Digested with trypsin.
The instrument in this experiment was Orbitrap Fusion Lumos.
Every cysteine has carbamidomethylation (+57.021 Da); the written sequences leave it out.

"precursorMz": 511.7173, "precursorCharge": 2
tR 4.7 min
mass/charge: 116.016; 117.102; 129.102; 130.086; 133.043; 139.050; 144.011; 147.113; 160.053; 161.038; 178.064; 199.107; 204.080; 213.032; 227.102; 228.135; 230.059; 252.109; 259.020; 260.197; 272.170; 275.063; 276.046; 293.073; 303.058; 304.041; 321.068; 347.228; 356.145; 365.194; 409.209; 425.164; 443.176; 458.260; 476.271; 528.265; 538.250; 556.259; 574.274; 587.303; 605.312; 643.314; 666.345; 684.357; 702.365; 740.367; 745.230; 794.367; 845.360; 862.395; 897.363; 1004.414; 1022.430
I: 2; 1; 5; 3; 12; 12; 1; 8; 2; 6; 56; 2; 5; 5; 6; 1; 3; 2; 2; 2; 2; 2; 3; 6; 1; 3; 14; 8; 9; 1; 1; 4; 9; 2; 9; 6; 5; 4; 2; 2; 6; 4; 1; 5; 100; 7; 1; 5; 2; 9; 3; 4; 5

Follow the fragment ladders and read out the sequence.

With a charge of 2+, the precursor at m/z 511.7173 amounts to 1021.420 Da as a neutral molecule.

In the y series, reading runs from the C-terminus and begins at water plus a proton (19.018):
y1 147.113: +128.095 = K
y2 260.197: +113.084 = L/I
y3 347.228: +87.031 = S
y4 476.271: +129.043 = E
y5 605.312: +129.041 = E
y6 702.365: +97.053 = P
y7 862.395: +160.030 = C(+57.02)
Last y ion to whole peptide (MH+): 160.03 = C(+57.02)

The peptide in the match is CCPEESLK, at 1021.421 Da by calculation. The steps do not tell L from I, so the letters chosen there are not shown by the ladders.

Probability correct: 99%
Interpreted peaks:
y1 147.11
y2 260.20
y3 347.23
y4 476.27
y5 605.31
y6 702.37
y7 862.40
b2 321.07
y1-H2O 129.10
y1-NH3 130.09
y4-H2O 458.26
y5-H2O 587.30
y6-H2O 684.36
b2-H2O 303.06
b6-H2O 745.23
a1 133.04
a2 293.07
parent 1022.43
int. PE-CO 199.11
int. PE 227.10
int. PEE 356.15
int. PEES 443.18
int. PEESL 556.26